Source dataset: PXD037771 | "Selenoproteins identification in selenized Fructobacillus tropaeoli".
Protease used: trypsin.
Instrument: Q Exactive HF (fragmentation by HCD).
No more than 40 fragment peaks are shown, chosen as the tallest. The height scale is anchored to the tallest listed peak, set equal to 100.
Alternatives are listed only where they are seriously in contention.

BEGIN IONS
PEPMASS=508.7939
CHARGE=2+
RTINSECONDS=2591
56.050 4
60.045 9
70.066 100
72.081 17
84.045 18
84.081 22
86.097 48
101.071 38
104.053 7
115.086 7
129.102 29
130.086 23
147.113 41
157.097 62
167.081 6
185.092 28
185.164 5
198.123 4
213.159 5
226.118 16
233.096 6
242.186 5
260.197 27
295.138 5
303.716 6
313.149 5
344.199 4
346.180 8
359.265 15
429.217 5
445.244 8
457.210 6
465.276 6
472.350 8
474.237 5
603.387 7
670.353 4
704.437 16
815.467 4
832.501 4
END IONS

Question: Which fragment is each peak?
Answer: 60.045 [a1], 70.066 [immonium P], 72.081 [immonium V], 84.045 [immonium Q-NH3], 84.081 [immonium K-NH3], 86.097 [immonium L/I], 101.071 [immonium Q], 104.053 [immonium M], 129.102 [y1-H2O], 130.086 [y1-NH3], 147.113 [y1], 157.097 [a2], 167.081 [b2-H2O], 185.092 [b2], 185.164 [internal IV-CO], 198.123 [internal PQ-CO], 213.159 [internal IV], 226.118 [internal PQ], 233.096 [internal TM], 242.186 [y2-H2O], 260.197 [y2], 295.138 [b3-H2O], 313.149 [b3], 344.199 [internal MIV], 346.180 [internal TMI], 359.265 [y3], 465.276 [y8++], 472.350 [y4], 474.237 [internal QTMI], 603.387 [y5], 704.437 [y6], 815.467 [y7-NH3], 832.501 [y7]

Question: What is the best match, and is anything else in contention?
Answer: SPQTMIVLK (99%)

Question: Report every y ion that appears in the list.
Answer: y1, y2, y3, y4, y5, y6, y7 and y8.

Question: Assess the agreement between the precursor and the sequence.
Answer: The theoretical value, m/z 508.7941, yields a relative error of -0.3 ppm.

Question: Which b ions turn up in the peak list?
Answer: b2 and b3.

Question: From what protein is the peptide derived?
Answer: Periplasmic component/domain (HisJ) (R53137_KAKDMLNK_00545, A0ABN9YSE5), residues 139 to 147; number of other genes with the same peptide: 1.